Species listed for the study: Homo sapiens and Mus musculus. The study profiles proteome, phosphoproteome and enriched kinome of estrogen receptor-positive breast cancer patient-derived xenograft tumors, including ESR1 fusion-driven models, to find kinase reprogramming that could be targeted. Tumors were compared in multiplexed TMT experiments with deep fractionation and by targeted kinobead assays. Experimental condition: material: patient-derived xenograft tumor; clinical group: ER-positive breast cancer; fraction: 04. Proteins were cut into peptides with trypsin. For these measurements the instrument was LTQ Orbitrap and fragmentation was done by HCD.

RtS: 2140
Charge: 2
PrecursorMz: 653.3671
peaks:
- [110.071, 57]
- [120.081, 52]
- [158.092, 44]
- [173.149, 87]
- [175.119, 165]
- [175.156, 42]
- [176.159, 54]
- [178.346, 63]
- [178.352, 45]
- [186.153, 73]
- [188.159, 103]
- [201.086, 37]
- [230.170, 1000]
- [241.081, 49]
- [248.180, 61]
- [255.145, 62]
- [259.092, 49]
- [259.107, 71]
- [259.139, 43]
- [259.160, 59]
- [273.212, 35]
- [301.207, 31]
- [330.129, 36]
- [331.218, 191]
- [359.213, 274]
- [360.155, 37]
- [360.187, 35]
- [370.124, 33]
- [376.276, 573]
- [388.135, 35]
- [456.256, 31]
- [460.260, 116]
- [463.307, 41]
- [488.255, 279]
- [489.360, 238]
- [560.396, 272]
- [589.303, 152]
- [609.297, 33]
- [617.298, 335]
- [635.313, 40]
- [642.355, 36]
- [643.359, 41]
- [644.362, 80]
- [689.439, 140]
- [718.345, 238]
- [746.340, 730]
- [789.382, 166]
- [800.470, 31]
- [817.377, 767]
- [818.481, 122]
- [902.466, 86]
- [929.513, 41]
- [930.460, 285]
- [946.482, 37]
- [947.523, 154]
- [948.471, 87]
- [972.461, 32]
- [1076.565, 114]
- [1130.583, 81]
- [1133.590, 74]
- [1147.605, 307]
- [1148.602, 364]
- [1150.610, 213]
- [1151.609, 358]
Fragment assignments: {"376.276": "y1", "489.360": "y2", "560.396": "y3", "689.439": "y4", "818.481": "y5", "947.523": "y6", "359.213": "b1", "488.255": "b2", "617.298": "b3", "746.340": "b4", "817.377": "b5", "930.460": "b6", "800.470": "y5-H2O", "929.513": "y6-H2O", "331.218": "a1", "460.260": "a2", "589.303": "a3", "718.345": "a4", "789.382": "a5", "902.466": "a6", "644.362": "prec-H2O 2+", "201.086": "internal EA", "241.081": "internal EE-H2O", "259.092": "internal EE", "330.129": "internal EEA", "370.124": "internal EEE-H2O", "388.135": "internal EEE", "230.170": "whole tag"}
Assignment: [TMT6plex]-EEEEAIK[TMT6plex]
Assignment confidence: 90%
Lower-ranked matches: [TMT6plex]-EEEEALK[TMT6plex], 10%
Molecular formula: C51[13C]8H98N10[15N]2O20
Theoretical neutral mass: 1304.7229 Da
Mass error: -2.5 ppm
Matched intensity: 68%
Observed mass: 1304.720 Da
Residues whose order the peaks leave open: none